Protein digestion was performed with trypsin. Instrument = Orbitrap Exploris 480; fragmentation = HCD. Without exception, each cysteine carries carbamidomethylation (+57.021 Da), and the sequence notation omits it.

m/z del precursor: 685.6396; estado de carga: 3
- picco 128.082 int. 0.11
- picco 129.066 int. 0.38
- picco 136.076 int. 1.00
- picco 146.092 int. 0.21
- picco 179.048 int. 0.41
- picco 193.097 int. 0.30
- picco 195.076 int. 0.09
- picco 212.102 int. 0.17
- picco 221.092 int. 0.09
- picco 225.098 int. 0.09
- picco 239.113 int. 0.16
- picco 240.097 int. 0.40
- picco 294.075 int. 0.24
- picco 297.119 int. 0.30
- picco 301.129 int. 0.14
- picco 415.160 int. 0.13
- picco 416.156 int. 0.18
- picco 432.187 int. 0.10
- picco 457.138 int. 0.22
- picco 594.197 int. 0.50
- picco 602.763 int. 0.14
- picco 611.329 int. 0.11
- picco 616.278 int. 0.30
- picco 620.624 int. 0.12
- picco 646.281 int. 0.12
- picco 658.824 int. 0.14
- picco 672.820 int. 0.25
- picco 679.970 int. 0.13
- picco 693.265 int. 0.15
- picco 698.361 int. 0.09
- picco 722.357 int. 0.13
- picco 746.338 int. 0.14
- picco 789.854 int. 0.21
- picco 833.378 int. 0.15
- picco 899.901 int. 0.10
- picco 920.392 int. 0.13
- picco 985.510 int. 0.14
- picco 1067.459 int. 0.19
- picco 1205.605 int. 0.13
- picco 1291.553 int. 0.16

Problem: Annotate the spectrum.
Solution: 136.076: Imm-Y | 179.048: y1 | 193.097: int. GY-CO | 221.092: int. GY | 225.098: int. SH | 239.113: b2-H2O | 240.097: b2-NH3 | 294.075: y2 | 297.119: b3-NH3 | 301.129: int. HY | 416.156: int. HYD | 457.138: y3 | 594.197: y4 | 602.763: y9(2+) | 616.278: b11-H2O(2+) | 646.281: y10(2+) | 672.820: b12-H2O(2+) | 693.265: y5 | 722.357: b13-H2O(2+) | 746.338: y12(2+) | 789.854: y13(2+) | 833.378: b8-H2O | 899.901: y15(2+) | 920.392: y7 | 1067.459: y8 | 1291.553: y10

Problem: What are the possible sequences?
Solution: QQGYSTVSHFNIVHYDC
Match confidence: almost certain

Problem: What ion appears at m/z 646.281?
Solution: mz=646.281; ion=y10(2+); description=the last 10 residues (SHFNIVHYDC), charge 2+

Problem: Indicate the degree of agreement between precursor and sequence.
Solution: The theoretical m/z is 685.6390, which gives an error of +0.8 ppm.

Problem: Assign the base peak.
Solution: Peak at m/z 136.076, assigned Imm-Y: the immonium ion of tyrosine.